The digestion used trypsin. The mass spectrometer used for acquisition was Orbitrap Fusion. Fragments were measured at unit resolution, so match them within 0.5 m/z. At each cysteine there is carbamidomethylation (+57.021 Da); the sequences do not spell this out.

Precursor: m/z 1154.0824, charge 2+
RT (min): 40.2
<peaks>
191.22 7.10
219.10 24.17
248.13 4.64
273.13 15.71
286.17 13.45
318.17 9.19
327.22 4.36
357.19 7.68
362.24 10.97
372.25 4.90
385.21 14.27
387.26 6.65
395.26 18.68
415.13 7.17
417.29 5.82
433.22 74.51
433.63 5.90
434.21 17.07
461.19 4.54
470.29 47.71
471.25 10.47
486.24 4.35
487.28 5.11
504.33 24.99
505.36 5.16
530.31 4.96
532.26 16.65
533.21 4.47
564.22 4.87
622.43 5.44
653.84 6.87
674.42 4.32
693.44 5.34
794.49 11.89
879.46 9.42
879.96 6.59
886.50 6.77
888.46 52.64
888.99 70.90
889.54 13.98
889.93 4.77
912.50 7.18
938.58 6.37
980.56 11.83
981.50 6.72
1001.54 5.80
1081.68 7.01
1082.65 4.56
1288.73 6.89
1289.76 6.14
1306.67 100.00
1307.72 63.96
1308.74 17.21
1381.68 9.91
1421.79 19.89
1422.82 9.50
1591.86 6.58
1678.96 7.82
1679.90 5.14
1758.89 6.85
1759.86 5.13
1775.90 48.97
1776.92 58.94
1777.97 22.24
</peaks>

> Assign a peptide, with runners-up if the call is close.
FAVDVPSGLDPQTGETANIFTK, probability 99%

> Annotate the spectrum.
y2+ 248.13, y3+ 395.26, y5+ 622.43, y6+ 693.44, y7+ 794.49, y9+ 980.56, y10+ 1081.68, y12+ 1306.67, y12++ 653.84, y13+ 1421.79, y15+ 1591.86, y16+ 1678.96, y17+ 1775.90, y17++ 888.46, b2+ 219.10, b3+ 318.17, b4+ 433.22, b5+ 532.26, b9+ 886.50, b10+ 1001.54, y12-H2O+ 1288.73, y17-NH3+ 1758.89, y17-H2O++ 879.46, b4-H2O+ 415.13, a2+ 191.22, a5+ 504.33, b5+ isotope 533.21, y9+ isotope 981.50, y10+ isotope 1082.65, y12-H2O+ isotope 1289.76, y12+ isotope 1307.72, y13+ isotope 1422.82, y16+ isotope 1679.90, y17-NH3+ isotope 1759.86, y17+ isotope 1776.92

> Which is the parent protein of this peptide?
NAD(P)H-hydrate epimerase (nnrE, A9A432), residues 154 to 175.

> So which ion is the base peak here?
For m/z 1306.67, the assignment is y12+: the last 12 residues (PQTGETANIFTK), charge 1+.

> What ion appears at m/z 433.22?
For m/z 433.22, the assignment is b4+: the first 4 residues (FAVD), charge 1+.